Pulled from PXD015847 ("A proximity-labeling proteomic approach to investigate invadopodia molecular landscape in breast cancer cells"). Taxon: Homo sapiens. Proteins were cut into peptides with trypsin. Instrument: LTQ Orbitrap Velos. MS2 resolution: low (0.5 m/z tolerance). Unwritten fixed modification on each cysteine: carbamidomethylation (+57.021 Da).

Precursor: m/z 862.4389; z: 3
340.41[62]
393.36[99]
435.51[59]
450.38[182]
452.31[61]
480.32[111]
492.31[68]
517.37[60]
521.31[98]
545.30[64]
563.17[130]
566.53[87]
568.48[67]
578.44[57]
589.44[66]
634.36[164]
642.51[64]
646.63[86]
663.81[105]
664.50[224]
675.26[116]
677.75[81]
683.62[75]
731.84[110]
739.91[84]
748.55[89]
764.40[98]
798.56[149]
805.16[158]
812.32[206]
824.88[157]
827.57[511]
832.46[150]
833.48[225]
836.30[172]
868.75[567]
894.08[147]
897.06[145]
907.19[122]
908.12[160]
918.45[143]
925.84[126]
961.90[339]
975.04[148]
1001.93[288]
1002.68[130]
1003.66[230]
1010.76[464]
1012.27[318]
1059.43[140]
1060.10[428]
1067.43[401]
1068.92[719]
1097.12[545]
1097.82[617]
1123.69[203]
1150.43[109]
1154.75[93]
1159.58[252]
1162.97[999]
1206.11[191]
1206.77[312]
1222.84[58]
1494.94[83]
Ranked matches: {"[Acetyl]-LIALLANGEFHSGEQLGETLGMSR": "low"}
Precursor neutral mass: 2584.295 Da
Fragment matches:
393.36  y3
450.38  y4
563.17  y5
664.50  y6
824.88  y15^2+
975.04  y18^2+
1010.76  y19^2+
1067.43  y20^2+
1123.69  y21^2+
340.41  b3
566.53  b5
683.62  b13^2+
1494.94  b14
812.32  b15^2+
868.75  b16^2+
897.06  b17^2+
961.90  b18^2+
1012.27  b19^2+
1068.92  b20^2+
1097.12  b21^2+
1162.97  b22^2+
1206.11  b23^2+
545.30  y5-H2O
832.46  y8-H2O
833.48  y8-NH3